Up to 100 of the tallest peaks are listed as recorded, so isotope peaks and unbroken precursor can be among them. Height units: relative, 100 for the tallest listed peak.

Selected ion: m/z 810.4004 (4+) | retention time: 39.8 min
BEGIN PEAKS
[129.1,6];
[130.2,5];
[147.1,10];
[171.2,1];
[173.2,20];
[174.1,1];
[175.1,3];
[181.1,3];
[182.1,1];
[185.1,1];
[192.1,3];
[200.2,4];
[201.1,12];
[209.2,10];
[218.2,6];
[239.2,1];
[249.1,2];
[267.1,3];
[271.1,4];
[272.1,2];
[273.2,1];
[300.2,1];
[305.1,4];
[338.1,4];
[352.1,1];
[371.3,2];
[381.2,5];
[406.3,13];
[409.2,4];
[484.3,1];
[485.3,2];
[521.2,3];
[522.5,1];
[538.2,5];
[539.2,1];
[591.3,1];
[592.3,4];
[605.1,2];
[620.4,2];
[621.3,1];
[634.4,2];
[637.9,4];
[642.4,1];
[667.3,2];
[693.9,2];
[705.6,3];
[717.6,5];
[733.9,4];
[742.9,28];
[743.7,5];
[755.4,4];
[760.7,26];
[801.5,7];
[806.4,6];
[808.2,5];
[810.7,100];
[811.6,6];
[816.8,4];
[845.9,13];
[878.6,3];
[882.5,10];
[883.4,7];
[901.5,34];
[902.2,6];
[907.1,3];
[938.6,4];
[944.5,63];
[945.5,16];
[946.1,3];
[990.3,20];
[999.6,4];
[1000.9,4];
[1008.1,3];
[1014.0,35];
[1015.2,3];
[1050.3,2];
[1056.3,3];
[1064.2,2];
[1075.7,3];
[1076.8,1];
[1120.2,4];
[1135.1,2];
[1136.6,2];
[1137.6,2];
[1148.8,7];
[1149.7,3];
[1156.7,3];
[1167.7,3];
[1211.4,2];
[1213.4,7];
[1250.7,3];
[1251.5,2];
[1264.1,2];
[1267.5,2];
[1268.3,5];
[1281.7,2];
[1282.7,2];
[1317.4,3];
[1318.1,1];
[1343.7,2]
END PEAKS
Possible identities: {"TVAHEGPVYERPVERPEC(cam)QDALIADTSAK": "99%"}
Modifications: carbamidomethylation on C18; Matched intensity: 33%; Source protein: Phosphoribosylformylglycinamidine synthase subunit PurL (purL, I7GEW9); Position in protein: 391-419; Organism: Mycolicibacterium smegmatis; Order taken from the database: T1-V2, P7-V13, E14-I23, A24-D25
Fragment annotation: {"147.1": "y1", "218.2": "y2", "305.1": "y3", "406.3": "y4", "592.3": "y6", "902.2": "y16²⁺", "882.5": "y23³⁺", "901.5": "y24³⁺", "944.5": "y25³⁺", "990.3": "y26³⁺", "201.1": "b2", "409.2": "b4", "538.2": "b5", "129.1": "y1-H2O", "801.5": "y8-NH3", "173.2": "a2", "539.2": "b5 13C"}

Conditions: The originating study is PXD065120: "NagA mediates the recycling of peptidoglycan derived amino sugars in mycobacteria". Organism: Mycolicibacterium smegmatis. Sample details: material: whole cells; medium: Middlebrook 7H9; time: mid-exponential phase (OD600 0.8); genotype: nagA deletion mutant. Digested with trypsin. Run on Orbitrap Fusion. The fragment scans are low resolution (about ±0.5 m/z).